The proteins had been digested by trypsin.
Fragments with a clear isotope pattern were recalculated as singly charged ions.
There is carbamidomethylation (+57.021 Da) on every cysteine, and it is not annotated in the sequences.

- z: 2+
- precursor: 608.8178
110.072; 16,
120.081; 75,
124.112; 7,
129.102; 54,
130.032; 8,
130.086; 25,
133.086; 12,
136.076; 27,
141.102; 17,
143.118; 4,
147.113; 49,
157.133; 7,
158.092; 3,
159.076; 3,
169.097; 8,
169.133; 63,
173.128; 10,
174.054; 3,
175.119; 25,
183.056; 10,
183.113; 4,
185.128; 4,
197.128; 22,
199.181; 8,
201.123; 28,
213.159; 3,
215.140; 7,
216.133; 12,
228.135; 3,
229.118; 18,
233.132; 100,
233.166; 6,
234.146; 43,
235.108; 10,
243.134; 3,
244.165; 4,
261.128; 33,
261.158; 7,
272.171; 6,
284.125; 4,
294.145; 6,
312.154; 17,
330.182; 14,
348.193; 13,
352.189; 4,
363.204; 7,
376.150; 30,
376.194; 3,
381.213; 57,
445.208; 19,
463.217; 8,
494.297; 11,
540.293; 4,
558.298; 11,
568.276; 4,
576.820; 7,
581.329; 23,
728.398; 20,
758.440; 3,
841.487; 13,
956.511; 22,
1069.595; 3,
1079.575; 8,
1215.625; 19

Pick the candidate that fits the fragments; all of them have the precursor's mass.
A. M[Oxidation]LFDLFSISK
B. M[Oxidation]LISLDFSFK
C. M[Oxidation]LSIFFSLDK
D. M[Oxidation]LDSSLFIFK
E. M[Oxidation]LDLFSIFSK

E = M[Oxidation]LDLFSIFSK. Matched b and y fragment ions: 6 for A, 5 for B, 4 for C, 6 for D and 11 for E.

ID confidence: 99%
Identified fragments: a2 233.132 | immonium F 120.081 | y3 381.213 | y1-H2O 129.102 | y1 147.113 | y2 234.146 | b2 261.128 | b3 376.150 | int SI 201.123 | y1-NH3 130.086 | y5 581.329 | b2-CH4SO 197.128 | y8 956.511 | y6 728.398 | int LD 229.118 | b3-CH4SO 312.154 | int LFS-H2O 330.182 | y7 841.487 | int LFS 348.193 | y2-H2O 216.133 | y4 494.297 | int SI-CO 173.128 | int FS 235.108 | int DLFS 463.217 | int LF 261.158 | precursor-CH4SO²⁺ 576.820 | y3-H2O 363.204 | int LF-CO 233.166 | int SI-H2O 183.113 | y9 1069.595